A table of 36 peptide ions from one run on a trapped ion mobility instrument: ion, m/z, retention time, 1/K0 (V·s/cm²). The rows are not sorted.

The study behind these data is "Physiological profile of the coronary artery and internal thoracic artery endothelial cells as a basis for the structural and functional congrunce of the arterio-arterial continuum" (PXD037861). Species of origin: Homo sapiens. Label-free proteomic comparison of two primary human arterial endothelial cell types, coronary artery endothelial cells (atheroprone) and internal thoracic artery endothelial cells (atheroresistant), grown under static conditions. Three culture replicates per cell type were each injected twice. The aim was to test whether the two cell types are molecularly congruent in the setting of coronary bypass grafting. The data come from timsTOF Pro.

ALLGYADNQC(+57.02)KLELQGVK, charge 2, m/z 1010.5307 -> 1/K0 1.239, RT 24.3 min
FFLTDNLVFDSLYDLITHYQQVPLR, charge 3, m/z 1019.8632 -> 1/K0 1.093, RT 47.4 min
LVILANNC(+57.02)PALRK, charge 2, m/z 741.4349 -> 1/K0 1.058, RT 19.3 min
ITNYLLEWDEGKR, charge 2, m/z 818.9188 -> 1/K0 1.085, RT 27.5 min
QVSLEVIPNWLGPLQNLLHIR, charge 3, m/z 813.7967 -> 1/K0 1.055, RT 47.0 min
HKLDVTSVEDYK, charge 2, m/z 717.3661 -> 1/K0 0.977, RT 13.9 min
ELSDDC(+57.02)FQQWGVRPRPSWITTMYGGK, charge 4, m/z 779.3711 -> 1/K0 0.975, RT 32.3 min
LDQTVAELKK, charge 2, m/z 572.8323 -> 1/K0 0.934, RT 10.9 min
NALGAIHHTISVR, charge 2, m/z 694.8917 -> 1/K0 1.020, RT 14.4 min
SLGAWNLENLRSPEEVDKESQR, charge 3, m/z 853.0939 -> 1/K0 1.011, RT 25.5 min
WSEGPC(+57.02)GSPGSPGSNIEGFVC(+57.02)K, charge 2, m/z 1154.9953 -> 1/K0 1.225, RT 26.0 min
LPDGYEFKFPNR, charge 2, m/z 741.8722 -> 1/K0 1.025, RT 24.2 min
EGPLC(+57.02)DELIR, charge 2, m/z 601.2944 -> 1/K0 0.927, RT 21.5 min
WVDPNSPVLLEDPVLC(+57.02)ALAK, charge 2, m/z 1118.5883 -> 1/K0 1.267, RT 42.2 min
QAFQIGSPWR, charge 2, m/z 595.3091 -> 1/K0 0.896, RT 25.3 min
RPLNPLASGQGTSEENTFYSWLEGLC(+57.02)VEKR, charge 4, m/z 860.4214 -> 1/K0 1.002, RT 39.3 min
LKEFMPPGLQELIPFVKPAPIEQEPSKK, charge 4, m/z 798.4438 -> 1/K0 1.052, RT 37.7 min
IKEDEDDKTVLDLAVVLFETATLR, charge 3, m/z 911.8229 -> 1/K0 1.134, RT 47.1 min
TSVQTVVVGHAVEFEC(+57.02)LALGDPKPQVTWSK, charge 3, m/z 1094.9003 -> 1/K0 1.199, RT 35.8 min
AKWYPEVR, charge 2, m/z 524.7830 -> 1/K0 0.864, RT 13.9 min
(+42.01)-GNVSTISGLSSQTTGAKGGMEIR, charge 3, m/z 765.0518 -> 1/K0 0.989, RT 25.8 min
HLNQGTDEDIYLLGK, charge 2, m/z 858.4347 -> 1/K0 1.104, RT 21.3 min
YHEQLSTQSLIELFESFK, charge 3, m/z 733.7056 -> 1/K0 0.896, RT 45.1 min
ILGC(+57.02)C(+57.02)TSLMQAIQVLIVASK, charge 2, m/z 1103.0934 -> 1/K0 1.242, RT 47.1 min
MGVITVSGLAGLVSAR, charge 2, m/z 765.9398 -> 1/K0 1.149, RT 37.5 min
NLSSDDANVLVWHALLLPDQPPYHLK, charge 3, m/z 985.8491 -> 1/K0 1.170, RT 38.8 min
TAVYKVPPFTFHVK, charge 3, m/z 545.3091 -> 1/K0 0.870, RT 24.4 min
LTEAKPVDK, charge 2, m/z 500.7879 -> 1/K0 0.856, RT 6.4 min
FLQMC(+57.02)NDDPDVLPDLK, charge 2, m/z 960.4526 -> 1/K0 1.142, RT 31.5 min
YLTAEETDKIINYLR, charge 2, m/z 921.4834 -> 1/K0 1.166, RT 31.8 min
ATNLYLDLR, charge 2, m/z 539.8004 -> 1/K0 0.895, RT 23.6 min
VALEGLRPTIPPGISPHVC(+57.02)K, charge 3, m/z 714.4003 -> 1/K0 1.001, RT 25.7 min
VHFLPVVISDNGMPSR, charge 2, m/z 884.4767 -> 1/K0 1.120, RT 28.3 min
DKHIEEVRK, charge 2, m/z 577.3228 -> 1/K0 0.865, RT 5.7 min
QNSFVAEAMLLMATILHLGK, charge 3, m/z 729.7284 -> 1/K0 1.037, RT 47.6 min
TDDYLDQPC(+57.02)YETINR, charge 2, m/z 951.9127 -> 1/K0 1.125, RT 21.1 min